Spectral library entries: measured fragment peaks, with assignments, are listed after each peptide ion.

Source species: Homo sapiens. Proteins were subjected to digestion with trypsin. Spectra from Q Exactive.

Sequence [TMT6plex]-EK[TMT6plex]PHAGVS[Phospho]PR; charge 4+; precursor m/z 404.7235
  110.071 Th / 432 = Imm-H
  112.087 Th / 153 = Imm-R-17
  112.112 Th / 51
  113.115 Th / 115
  115.086 Th / 62
  116.070 Th / 54
  120.080 Th / 49
  139.086 Th / 38
  140.081 Th / 40
  143.109 Th / 45
  157.125 Th / 42
  158.092 Th / 85 = y1-17
  167.081 Th / 69
  173.149 Th / 47
  175.119 Th / 330 = y1
  175.156 Th / 35
  207.123 Th / 55
  230.170 Th / 590 = tag ion
  236.832 Th / 124
  246.164 Th / 65
  248.180 Th / 499
  254.162 Th / 65 = y2-18
  255.145 Th / 98 = y2-17
  263.176 Th / 61
  269.171 Th / 149
  272.171 Th / 435 = y2
  286.514 Th / 84
  292.190 Th / 37
  302.869 Th / 40
  308.200 Th / 382
  311.703 Th / 41
  317.532 Th / 89 = b4^3
  324.166 Th / 53
  331.218 Th / 59 = a1
  331.879 Th / 35
  335.204 Th / 41
  341.191 Th / 65 = y3-98
  344.240 Th / 34
  344.249 Th / 34
  344.741 Th / 589
  357.886 Th / 67
  358.238 Th / 75
  358.738 Th / 999 = b2^2
  359.212 Th / 122 = b1
  366.217 Th / 54
  376.238 Th / 51
  376.276 Th / 49
  385.270 Th / 97
  393.266 Th / 68
  394.740 Th / 67
  407.264 Th / 356 = b3^2
  440.260 Th / 70 = y4-98
  445.788 Th / 78
  461.796 Th / 269
  475.794 Th / 264 = b4^2
  497.282 Th / 282 = y5-98
  511.313 Th / 39 = b5^2
  515.294 Th / 70
  539.824 Th / 52 = b6^2
  568.319 Th / 174 = y6-98
  574.338 Th / 58
  586.330 Th / 37
  643.399 Th / 44
  768.471 Th / 39
Conf.: 99%

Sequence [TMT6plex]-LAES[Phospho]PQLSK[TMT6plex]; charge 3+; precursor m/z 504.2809
  115.086 Th / 49
  120.080 Th / 28
  136.075 Th / 22
  139.086 Th / 90
  153.065 Th / 101
  167.081 Th / 90
  173.149 Th / 44
  175.118 Th / 23
  175.156 Th / 21
  184.107 Th / 15
  186.152 Th / 29
  188.159 Th / 15
  205.096 Th / 20
  222.122 Th / 35
  226.118 Th / 44 = internal PQ
  229.166 Th / 18
  230.169 Th / 384 = tag ion
  248.180 Th / 33
  250.118 Th / 304
  268.128 Th / 23
  278.112 Th / 18
  283.678 Th / 26
  292.683 Th / 33
  295.139 Th / 31
  315.258 Th / 96 = a1
  318.206 Th / 212
  331.217 Th / 20
  331.702 Th / 26
  332.204 Th / 678
  340.706 Th / 36
  341.209 Th / 999
  342.269 Th / 20
  343.253 Th / 334 = b1
  354.715 Th / 68
  355.206 Th / 68
  363.720 Th / 217
  367.228 Th / 17
  376.274 Th / 282 = y1
  386.295 Th / 101 = a2
  410.230 Th / 16
  414.290 Th / 622 = b2
  419.236 Th / 42
  431.317 Th / 20
  445.296 Th / 24 = y2-18
  462.302 Th / 27
  463.306 Th / 748 = y2
  473.290 Th / 15
  515.337 Th / 54 = a3
  543.333 Th / 89 = b3
  558.380 Th / 21 = y3-18
  566.348 Th / 31
  576.390 Th / 348 = y3
  584.358 Th / 62
  594.345 Th / 28
  612.353 Th / 227 = b4-98
  630.364 Th / 15
  669.411 Th / 17
  681.409 Th / 21
  687.421 Th / 185 = y4-17
  704.448 Th / 28 = y4
  709.405 Th / 104 = b5-98
  726.431 Th / 33
  809.469 Th / 31
  837.462 Th / 72 = b6-98
Conf.: 99%

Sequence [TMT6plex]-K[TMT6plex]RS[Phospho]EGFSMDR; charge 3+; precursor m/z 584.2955
  112.087 Th / 164 = Imm-R-17
  113.070 Th / 44
  115.086 Th / 87
  116.070 Th / 106
  120.081 Th / 71 = Imm-F
  155.125 Th / 97
  157.108 Th / 54 = y1-18
  158.055 Th / 45
  158.092 Th / 150 = y1-17
  173.149 Th / 102
  175.119 Th / 999 = y1
  175.156 Th / 44
  186.153 Th / 64
  230.170 Th / 283 = tag ion
  255.108 Th / 58
  273.119 Th / 90 = y2-17
  280.220 Th / 49
  349.758 Th / 48
  351.257 Th / 291
  372.267 Th / 101 = b2^2
  384.244 Th / 64
  398.265 Th / 46
  406.778 Th / 79 = b3-98^2
  457.301 Th / 64
  508.218 Th / 65 = y4
  545.631 Th / 93
  545.961 Th / 311
  547.387 Th / 68
  550.833 Th / 80
  551.635 Th / 439 = parent-98^3
  557.639 Th / 514
  559.347 Th / 46
  564.833 Th / 58
  602.861 Th / 65
  608.346 Th / 70
  616.860 Th / 70 = b7-98^2
  625.867 Th / 59
  671.840 Th / 49
  682.382 Th / 43 = b8-98^2
  691.387 Th / 43
  712.308 Th / 184 = y6
  719.374 Th / 42
  719.874 Th / 44
  728.881 Th / 54
  731.376 Th / 77
  732.369 Th / 75
  739.890 Th / 199 = b9-98^2
  740.879 Th / 199
  748.399 Th / 54
  748.895 Th / 273
  749.887 Th / 228
  755.380 Th / 45
  755.881 Th / 47
  757.408 Th / 54
  757.900 Th / 100
  763.888 Th / 58
  823.340 Th / 42 = y7-18
  841.349 Th / 96 = y7
  910.370 Th / 213 = y8-98
  1306.640 Th / 43
  1322.649 Th / 47
  1323.659 Th / 66
  1341.679 Th / 47
  1342.674 Th / 51
Conf.: 99%